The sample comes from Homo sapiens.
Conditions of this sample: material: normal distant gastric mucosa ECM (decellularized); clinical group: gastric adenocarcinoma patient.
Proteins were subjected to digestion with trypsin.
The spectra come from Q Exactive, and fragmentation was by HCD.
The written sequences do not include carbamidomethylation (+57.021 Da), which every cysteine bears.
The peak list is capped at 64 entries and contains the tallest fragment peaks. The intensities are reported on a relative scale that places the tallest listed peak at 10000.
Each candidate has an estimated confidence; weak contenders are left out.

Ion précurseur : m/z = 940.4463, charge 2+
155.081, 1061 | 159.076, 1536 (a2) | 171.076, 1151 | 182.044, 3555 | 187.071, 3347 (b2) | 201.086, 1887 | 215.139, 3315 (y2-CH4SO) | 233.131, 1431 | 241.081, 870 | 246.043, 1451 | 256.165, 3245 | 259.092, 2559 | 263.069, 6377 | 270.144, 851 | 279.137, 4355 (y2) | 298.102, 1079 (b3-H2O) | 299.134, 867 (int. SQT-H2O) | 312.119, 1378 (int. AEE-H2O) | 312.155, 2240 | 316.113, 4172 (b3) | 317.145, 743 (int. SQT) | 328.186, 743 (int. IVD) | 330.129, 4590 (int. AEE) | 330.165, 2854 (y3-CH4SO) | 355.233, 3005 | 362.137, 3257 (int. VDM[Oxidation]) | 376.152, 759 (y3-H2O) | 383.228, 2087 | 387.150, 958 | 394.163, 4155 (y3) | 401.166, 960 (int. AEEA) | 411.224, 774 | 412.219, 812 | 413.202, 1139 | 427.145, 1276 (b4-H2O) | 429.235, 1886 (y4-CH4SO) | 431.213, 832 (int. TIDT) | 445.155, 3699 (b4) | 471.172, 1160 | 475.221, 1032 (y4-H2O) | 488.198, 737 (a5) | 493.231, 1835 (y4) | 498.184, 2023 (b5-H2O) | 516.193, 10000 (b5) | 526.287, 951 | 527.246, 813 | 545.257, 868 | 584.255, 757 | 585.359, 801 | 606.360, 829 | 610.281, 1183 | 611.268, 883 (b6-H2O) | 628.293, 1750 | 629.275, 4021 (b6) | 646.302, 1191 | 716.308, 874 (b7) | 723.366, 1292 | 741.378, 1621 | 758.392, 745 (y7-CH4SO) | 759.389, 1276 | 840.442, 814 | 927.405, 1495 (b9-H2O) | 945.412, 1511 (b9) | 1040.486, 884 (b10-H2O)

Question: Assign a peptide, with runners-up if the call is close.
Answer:
* DAEEAISQTIDTIVDM[Oxidation]I | 99%

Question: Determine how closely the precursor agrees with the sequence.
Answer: The theoretical m/z is 940.4457, which gives an error of +0.6 ppm.

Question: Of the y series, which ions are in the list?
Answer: y2, y3 and y4.

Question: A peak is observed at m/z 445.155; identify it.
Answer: The peak at m/z 445.155 is the ion b4, which here means the first 4 residues (DAEE), charge 1+.